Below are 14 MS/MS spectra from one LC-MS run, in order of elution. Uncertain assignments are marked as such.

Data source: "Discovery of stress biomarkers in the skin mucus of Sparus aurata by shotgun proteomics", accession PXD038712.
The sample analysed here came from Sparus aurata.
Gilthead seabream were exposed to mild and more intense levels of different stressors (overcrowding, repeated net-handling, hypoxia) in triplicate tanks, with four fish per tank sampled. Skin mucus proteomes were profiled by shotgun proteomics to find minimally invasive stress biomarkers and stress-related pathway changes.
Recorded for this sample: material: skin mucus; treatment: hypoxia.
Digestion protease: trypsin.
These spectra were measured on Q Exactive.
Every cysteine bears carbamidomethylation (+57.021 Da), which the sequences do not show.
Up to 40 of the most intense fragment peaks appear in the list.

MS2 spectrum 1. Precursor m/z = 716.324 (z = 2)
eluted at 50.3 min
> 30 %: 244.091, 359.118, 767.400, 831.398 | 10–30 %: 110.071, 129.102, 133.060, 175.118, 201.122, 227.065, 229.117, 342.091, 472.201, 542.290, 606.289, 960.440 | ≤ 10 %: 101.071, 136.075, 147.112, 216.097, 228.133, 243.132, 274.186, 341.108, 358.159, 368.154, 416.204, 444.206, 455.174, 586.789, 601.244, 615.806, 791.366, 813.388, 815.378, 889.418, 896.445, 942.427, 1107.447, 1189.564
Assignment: DQDLEPGAPSM(+15.99)GAK
Posterior probability: 0.90
Peaks accounted for:
* 831.40 = y9
* 359.12 = b3
* 767.40 = y9-CH4SO
* 244.09 = b2
* 606.29 = y6
* 129.10 = y1-H2O
* 342.09 = b3-NH3
* 542.29 = y6-CH4SO
* 201.12 = y2-NH3
* 472.20 = b4
* 229.12 = int. DL
* 227.07 = b2-NH3
* 960.44 = y10
* 147.11 = y1
* 942.43 = y10-H2O
* 444.21 = a4
* 216.10 = a2
* 813.39 = y9-H2O
* 358.16 = int. DLE
* 101.07 = Imm-Q
* 455.17 = b4-NH3
* 243.13 = int. LE
* 416.20 = y9++
* 896.45 = y10-CH4SO
* 601.24 = b5
* 341.11 = b3-H2O

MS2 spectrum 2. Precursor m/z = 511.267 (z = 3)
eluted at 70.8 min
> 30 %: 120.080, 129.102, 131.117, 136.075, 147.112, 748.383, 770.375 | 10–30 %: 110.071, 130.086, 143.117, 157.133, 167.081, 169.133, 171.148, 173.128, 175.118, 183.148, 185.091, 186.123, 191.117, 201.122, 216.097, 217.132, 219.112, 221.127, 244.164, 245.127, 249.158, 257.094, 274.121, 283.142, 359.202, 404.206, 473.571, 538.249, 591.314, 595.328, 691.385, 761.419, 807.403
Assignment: IPFYLQPHSSSGAK
Posterior probability: 0.60
Peaks accounted for:
* 120.08 = Imm-F
* 129.10 = y1-H2O
* 147.11 = y1
* 136.08 = Imm-Y
* 770.38 = y8
* 110.07 = Imm-H
* 130.09 = y1-NH3
* 216.10 = int. SGA
* 201.12 = y2-NH3
* 183.15 = a2
* 473.57 = y13+++

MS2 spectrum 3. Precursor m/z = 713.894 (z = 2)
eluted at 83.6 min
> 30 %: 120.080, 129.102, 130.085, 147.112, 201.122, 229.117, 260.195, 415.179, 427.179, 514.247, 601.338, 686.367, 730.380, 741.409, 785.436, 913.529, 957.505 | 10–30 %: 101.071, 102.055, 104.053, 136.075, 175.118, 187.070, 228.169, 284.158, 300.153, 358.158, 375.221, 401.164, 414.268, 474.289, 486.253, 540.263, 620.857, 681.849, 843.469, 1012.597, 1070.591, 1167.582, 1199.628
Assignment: ADIDVKVPDVDIK
Posterior probability: 0.99
Peaks accounted for:
* 129.10 = y1-H2O
* 686.37 = y6
* 260.20 = y2
* 147.11 = y1
* 229.12 = int. DI
* 415.18 = b4
* 785.44 = y7
* 201.12 = int. DI-CO
* 913.53 = y8
* 741.41 = b7
* 130.09 = y1-NH3
* 427.18 = int. PDVD
* 514.25 = b5
* 187.07 = b2
* 474.29 = y4
* 1167.58 = b11
* 300.15 = b3
* 486.25 = a5
* 620.86 = y11++
* 540.26 = int. PDVDI
* 228.17 = int. VK
* 375.22 = y3
* 1012.60 = y9

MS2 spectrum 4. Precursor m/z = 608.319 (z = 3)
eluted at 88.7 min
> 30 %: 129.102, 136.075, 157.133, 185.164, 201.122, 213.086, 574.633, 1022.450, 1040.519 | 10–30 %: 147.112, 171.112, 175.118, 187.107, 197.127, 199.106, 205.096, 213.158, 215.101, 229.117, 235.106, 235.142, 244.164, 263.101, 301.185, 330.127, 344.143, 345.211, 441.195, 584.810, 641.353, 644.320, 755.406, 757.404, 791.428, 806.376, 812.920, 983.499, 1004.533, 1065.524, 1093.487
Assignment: TPDLDIKGPEIDVEGPK
Posterior probability: 0.99
Peaks accounted for:
* 129.10 = y1-H2O
* 1040.52 = y10
* 574.63 = y16+++
* 812.92 = y15++
* 584.81 = y11++
* 147.11 = y1
* 344.14 = int. DLD
* 301.19 = y3
* 441.20 = int. PDLD
* 171.11 = a2
* 199.11 = b2
* 983.50 = y9
* 644.32 = y6
* 755.41 = y14++
* 757.40 = y7
* 641.35 = y12++
* 244.16 = y2

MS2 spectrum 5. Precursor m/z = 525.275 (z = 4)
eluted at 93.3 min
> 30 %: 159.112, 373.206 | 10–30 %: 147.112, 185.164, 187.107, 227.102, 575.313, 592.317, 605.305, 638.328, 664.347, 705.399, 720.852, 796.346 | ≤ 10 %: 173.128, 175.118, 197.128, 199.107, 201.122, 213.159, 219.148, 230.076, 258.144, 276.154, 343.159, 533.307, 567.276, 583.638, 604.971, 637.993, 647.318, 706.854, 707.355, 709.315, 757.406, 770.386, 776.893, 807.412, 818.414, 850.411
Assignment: SVVLM(+15.99)SHLGRPDGNFVPEK
Posterior probability: 0.90
Peaks accounted for:
* 159.11 = a2
* 373.21 = y3
* 147.11 = y1
* 187.11 = b2
* 185.16 = int. VL-CO
* 638.33 = y17+++ iso1
* 227.10 = int. PE
* 605.31 = y16+++ iso1
* 637.99 = y17+++
* 776.89 = y14++
* 770.39 = b7
* 567.28 = y15+++
* 213.16 = int. VL
* 604.97 = y16+++
* 258.14 = y2-H2O
* 199.11 = int. PE-CO
* 276.15 = y2
* 197.13 = int. VP
* 850.41 = y15++
* 818.41 = y15-CH4SO++

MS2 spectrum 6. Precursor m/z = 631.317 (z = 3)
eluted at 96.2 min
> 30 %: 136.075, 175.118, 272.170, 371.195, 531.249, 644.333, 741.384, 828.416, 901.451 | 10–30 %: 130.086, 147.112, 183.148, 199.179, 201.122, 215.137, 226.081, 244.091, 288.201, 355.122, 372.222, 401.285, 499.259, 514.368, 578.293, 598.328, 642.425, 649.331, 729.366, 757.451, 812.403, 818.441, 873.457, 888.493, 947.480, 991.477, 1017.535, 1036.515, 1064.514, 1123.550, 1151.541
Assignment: DRNLVMTAYSPLGSPDR
Posterior probability: 0.99
Peaks accounted for:
* 741.38 = y7
* 136.08 = Imm-Y
* 531.25 = y5
* 175.12 = y1
* 901.45 = b8
* 828.42 = y8
* 371.20 = y7++
* 644.33 = y6
* 598.33 = b5
* 873.46 = a8
* 991.48 = y9
* 729.37 = b6
* 499.26 = b4
* 1123.55 = a10
* 1064.51 = b9
* 812.40 = b7-H2O
* 1151.54 = b10
* 1036.52 = a9

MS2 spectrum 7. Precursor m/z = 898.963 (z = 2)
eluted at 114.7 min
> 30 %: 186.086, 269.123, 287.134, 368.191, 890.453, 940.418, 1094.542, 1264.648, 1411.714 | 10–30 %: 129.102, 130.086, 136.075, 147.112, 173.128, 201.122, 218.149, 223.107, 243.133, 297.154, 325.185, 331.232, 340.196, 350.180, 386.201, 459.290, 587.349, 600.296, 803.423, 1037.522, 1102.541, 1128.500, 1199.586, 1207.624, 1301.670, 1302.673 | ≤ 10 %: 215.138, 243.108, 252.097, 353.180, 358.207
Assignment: ANTVFGLGFSSEQQLAK
Posterior probability: 0.99
Peaks accounted for:
* 269.12 = b3-H2O
* 1094.54 = y10
* 287.13 = b3
* 1264.65 = y12
* 1411.71 = y13
* 890.45 = y8
* 368.19 = b4-H2O
* 186.09 = b2
* 1037.52 = y9
* 147.11 = y1
* 1207.62 = y11
* 129.10 = y1-H2O
* 803.42 = y7
* 218.15 = y2
* 386.20 = b4
* 130.09 = y1-NH3
* 201.12 = y2-NH3
* 587.35 = y5
* 459.29 = y4
* 331.23 = y3
* 358.21 = a4

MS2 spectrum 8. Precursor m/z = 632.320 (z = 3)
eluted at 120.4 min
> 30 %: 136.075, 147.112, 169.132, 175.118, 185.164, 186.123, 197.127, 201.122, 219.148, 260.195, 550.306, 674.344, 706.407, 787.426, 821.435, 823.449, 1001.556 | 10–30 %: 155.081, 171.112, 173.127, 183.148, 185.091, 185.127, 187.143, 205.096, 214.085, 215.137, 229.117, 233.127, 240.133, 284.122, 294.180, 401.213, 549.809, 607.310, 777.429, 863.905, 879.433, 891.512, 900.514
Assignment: AGKPITCATQM(+15.99)LESMIK
Posterior probability: 0.60
Peaks accounted for:
* 147.11 = y1
* 260.20 = y2
* 240.13 = b3-NH3
* 607.31 = y5

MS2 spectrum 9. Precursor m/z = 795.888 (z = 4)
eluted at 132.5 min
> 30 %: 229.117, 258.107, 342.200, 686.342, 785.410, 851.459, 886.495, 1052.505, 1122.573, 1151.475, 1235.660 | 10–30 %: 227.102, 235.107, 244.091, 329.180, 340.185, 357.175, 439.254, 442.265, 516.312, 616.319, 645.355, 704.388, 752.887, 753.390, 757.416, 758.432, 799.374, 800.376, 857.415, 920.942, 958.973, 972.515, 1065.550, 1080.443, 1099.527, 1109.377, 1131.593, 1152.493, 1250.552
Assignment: TVVDRDVPPETMQIDEDERPELPWWK
Posterior probability: 0.60
Peaks accounted for:
* 785.41 = b7
* 686.34 = b6
* 800.38 = y12++
* 799.37 = y19+++
* 757.42 = a7
* 616.32 = y4
* 920.94 = y14++

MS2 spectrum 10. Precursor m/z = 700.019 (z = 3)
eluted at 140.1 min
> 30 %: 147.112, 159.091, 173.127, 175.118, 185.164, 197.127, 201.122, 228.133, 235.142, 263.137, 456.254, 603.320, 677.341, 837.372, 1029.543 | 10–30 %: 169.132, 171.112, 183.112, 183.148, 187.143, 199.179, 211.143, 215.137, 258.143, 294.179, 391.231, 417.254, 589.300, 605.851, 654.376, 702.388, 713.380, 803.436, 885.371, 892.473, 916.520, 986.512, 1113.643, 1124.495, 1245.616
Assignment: VYIGSFWSEPLMVGDNRK
Posterior probability: 0.90
Peaks accounted for:
* 159.09 = Imm-W
* 235.14 = a2
* 1029.54 = y9
* 147.11 = y1
* 263.14 = b2
* 1245.62 = y11
* 589.30 = y5
* 258.14 = int. IGS
* 417.25 = y3

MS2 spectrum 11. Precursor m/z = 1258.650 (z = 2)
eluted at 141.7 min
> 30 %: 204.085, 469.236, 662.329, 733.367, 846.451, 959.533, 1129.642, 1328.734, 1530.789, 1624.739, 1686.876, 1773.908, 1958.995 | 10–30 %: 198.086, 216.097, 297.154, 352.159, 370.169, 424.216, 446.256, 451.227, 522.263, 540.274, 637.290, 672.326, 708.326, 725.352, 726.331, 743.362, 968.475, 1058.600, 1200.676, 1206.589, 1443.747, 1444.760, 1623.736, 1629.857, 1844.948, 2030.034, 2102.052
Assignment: GGTVTAANASGVSDGAAAVLIASEDALK
Posterior probability: 0.99
Peaks accounted for:
* 1530.79 = y16
* 733.37 = y7
* 959.53 = y9
* 1773.91 = y19
* 662.33 = y6
* 1686.88 = y18
* 1328.73 = y14
* 846.45 = y8
* 1959.00 = y21
* 1129.64 = y11
* 469.24 = b6-H2O
* 540.27 = b7-H2O
* 1200.68 = y12
* 1844.95 = y20
* 743.36 = b9
* 1058.60 = y10
* 2030.03 = y22
* 726.33 = b9-NH3
* 297.15 = b4-H2O
* 1444.76 = y15 iso1
* 446.26 = y4
* 1629.86 = y17
* 968.48 = b12-H2O
* 216.10 = b3
* 198.09 = b3-H2O
* 725.35 = b9-H2O
* 1443.75 = y15
* 672.33 = b8

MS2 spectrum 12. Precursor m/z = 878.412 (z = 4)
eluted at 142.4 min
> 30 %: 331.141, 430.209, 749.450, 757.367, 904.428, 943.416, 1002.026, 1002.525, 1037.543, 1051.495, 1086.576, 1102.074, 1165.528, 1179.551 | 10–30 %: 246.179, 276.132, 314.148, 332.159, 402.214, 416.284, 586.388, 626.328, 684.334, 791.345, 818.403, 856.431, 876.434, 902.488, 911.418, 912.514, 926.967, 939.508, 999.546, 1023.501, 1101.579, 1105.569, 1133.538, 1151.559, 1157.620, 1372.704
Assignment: CGLVPVMVEQYDEAQCGTTGGTASSYYAVAVVK
Posterior probability: 0.90
Peaks accounted for:
* 331.14 = b3
* 757.37 = b7
* 430.21 = b4
* 1086.58 = y10
* 1051.50 = y21-H2O++
* 749.45 = y7
* 626.33 = b6
* 1157.62 = y11
* 999.55 = y9
* 416.28 = y4
* 856.43 = b8
* 1372.70 = y14
* 912.51 = y8
* 586.39 = y6
* 684.33 = int. PVMVEQ
* 246.18 = y2
* 402.21 = a4

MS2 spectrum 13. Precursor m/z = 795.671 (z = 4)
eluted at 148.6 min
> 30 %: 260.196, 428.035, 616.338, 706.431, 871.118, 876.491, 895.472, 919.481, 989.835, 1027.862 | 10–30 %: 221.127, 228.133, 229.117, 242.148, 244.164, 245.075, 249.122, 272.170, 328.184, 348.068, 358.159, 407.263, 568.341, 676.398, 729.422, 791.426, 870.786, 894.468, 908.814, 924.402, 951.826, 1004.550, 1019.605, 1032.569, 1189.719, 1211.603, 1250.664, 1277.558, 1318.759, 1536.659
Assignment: VLDELTMSRSDLEMQIEGLKEELIFLK
Posterior probability: 0.90
Peaks accounted for:
* 989.84 = y25+++
* 260.20 = y2
* 871.12 = y22+++ iso1
* 407.26 = y3
* 1318.76 = y11
* 328.18 = b3
* 1189.72 = y10
* 358.16 = int. LDE
* 1019.61 = y8
* 870.79 = y22+++

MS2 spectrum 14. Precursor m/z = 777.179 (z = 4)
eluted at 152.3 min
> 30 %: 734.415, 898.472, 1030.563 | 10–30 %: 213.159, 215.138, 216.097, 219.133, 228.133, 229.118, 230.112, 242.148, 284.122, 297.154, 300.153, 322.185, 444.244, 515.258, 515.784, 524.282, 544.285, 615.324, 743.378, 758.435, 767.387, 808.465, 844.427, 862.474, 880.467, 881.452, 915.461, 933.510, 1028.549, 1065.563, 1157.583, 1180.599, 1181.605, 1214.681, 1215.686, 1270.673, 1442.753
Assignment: GPGFGVGVGGIPGAGLQAGQTIALPAQGLIEFR
Posterior probability: 0.90
Peaks accounted for:
* 1030.56 = y9
* 898.47 = b11
* 734.42 = y6
* 515.78 = y9++
* 880.47 = b11-H2O
* 215.14 = int. TI
* 862.47 = y7
* 933.51 = y8
* 228.13 = int. GGI
* 1215.69 = y11 iso1
* 524.28 = int. PGAGLQ
* 1181.61 = b15 iso1
* 1214.68 = y11
* 297.15 = int. PAQ
* 1180.60 = b15
* 322.19 = y2
* 242.15 = int. LQ
* 230.11 = int. QT
* 515.26 = b6
Further peaks fit a co-eluting peptide: ADIWSFGITAIELATGAAPYHK, charge 3, m/z 778.07; its peaks: b3 300.15, y4 544.29, y5 615.32, y7 743.38, y8 844.43, y9 915.46, y10 1028.55, y11 1157.58, y12 1270.67, y14 1442.75